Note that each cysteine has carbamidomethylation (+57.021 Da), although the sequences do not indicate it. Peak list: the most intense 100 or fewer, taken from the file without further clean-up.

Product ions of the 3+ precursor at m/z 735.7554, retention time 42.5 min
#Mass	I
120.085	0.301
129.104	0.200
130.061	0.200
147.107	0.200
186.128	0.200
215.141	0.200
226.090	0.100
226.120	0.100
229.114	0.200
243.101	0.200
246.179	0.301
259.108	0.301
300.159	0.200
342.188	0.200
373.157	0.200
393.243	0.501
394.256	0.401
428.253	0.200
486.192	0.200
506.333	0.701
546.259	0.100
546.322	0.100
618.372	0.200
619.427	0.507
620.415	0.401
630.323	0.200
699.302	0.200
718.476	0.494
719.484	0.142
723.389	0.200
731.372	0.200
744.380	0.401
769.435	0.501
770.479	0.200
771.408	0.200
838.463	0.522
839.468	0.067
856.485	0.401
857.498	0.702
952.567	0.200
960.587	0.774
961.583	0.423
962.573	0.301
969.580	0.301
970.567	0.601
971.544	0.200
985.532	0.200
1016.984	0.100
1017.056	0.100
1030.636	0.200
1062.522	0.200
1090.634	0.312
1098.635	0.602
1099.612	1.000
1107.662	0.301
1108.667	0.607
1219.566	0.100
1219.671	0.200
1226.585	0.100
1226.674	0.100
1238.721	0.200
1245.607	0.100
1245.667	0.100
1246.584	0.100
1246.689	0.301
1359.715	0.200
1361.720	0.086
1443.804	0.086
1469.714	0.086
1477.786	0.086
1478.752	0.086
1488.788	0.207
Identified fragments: [(129.104, "y1-H2O"), (246.179, "y2"), (393.243, "y3"), (428.253, "b4"), (506.333, "y4"), (619.427, "y5"), (718.476, "y6"), (719.484, "y6 isotope"), (744.380, "b13 2+"), (769.435, "b7"), (838.463, "b8-H2O"), (839.468, "b8-H2O isotope"), (856.485, "b8"), (960.587, "y8"), (961.583, "y8 isotope"), (969.580, "b9"), (971.544, "b17-H2O 2+"), (1090.634, "y9-NH3"), (1107.662, "y9"), (1219.671, "y10-NH3"), (1245.667, "b11"), (1359.715, "b12")]
Candidate: KLADLLDSLEFNQVIIFVK
Match confidence: very strong
Mods: none; Molecular formula: C104H169N23O29; Calculated monoisotopic mass: 2204.2457 Da; Error: -0.6 ppm; Cleavages seen: 12 of 18; Order not fixed by the main ion series: K1-D4, L5-D7, V18-K19

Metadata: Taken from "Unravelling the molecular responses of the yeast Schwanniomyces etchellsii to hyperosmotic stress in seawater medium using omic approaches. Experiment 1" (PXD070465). Recorded for this sample: organism: Schwanniomyces etchellsii; strain: CECT 11406; material: yeast cells. Proteins were subjected to digestion with trypsin. Recorded on TripleTOF 6600+.